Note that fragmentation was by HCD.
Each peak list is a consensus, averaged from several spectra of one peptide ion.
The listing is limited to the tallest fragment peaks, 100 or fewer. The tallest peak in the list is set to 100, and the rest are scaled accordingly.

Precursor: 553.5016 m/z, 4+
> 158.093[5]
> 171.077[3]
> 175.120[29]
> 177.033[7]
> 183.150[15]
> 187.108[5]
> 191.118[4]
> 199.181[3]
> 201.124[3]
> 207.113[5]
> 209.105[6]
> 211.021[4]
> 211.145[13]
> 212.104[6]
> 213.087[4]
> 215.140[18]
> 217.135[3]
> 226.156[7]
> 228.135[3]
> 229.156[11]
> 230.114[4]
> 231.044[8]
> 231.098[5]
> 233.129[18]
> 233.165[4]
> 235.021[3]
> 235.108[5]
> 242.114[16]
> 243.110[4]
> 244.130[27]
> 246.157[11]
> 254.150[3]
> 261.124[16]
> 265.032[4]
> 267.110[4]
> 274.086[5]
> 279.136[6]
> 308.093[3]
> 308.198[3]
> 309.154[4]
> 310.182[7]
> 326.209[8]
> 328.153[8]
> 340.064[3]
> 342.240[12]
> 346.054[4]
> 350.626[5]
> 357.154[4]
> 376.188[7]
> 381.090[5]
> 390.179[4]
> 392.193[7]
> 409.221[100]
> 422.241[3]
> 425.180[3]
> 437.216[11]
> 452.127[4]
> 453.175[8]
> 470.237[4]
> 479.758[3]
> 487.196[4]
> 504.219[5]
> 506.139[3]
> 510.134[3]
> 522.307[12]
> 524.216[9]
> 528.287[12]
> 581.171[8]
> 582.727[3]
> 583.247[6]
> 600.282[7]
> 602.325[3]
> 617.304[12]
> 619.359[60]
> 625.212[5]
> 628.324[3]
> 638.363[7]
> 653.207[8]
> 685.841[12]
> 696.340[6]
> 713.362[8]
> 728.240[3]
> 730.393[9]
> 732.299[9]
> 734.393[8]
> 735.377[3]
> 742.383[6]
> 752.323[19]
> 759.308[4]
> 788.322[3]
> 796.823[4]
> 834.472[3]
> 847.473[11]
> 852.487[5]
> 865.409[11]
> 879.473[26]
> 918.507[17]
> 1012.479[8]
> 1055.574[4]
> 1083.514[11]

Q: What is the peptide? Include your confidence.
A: TC[+305.0682]AFIDAEHALDPIYAR - 99%

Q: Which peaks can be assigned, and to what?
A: [(409.221, "y3"), (619.359, "y5"), (175.120, "y1"), (918.507, "y8"), (528.287, "y9++"), (522.307, "y4"), (685.841, "y12++"), (847.473, "y7"), (246.157, "y2"), (437.216, "internal HALD"), (581.171, "b3"), (734.393, "y6"), (453.175, "internal DAEH"), (392.193, "y3-NH3"), (376.188, "internal FID"), (310.182, "y5++"), (742.383, "y13++"), (158.093, "y1-NH3"), (796.823, "b12++"), (1055.574, "y9"), (510.134, "b2"), (602.325, "y5-NH3"), (728.240, "b4"), (628.324, "y11++")]

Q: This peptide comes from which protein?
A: Protein RecA (recA, P0A7G6), residues 90 to 106.

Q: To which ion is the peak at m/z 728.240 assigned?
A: The m/z 728.240 peak is b4, meaning the first 4 residues (TCAF), charge 1+.

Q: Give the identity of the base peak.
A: The peak at m/z 409.221 comes from y3, that is, the last 3 residues (YAR), charge 1+.

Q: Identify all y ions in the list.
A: y1, y2, y3, y4, y5, y6, y7, y8, y9, y11, y12 and y13.